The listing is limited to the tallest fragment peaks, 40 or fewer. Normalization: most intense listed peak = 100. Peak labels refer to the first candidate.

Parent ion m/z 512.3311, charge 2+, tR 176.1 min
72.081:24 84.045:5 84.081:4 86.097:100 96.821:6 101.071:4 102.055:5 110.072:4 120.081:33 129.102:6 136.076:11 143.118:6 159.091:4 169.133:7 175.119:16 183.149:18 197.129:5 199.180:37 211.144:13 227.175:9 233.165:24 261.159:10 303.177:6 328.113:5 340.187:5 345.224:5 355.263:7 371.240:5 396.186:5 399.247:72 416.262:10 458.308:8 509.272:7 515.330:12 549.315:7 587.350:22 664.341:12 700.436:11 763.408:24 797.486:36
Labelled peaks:
y1: 175.119
y3: 345.224
y4: 458.308
y5: 587.350
y6: 700.436
y7: 797.486
y7^2: 399.247
b2: 227.175
a2: 199.180
IP-CO internal: 183.149
IP internal: 211.144
PLE internal: 340.187
Imm-E-H2O: 84.045
Imm-L/I: 86.097
Imm-E: 102.055
Putative peptide: LIPLELGLR, probability 99%
Elemental formula: C48H86N12O12
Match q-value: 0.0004
Measured neutral mass: 1022.648 Da
Order not fixed by the main ion series: G7-L8

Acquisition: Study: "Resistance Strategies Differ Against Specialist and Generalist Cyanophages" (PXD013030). Recorded for this sample: organism: Synechococcus; treatment: uninfected. Proteolysis: trypsin. Mass spectrometer: Q Exactive. Fragmentation method: HCD.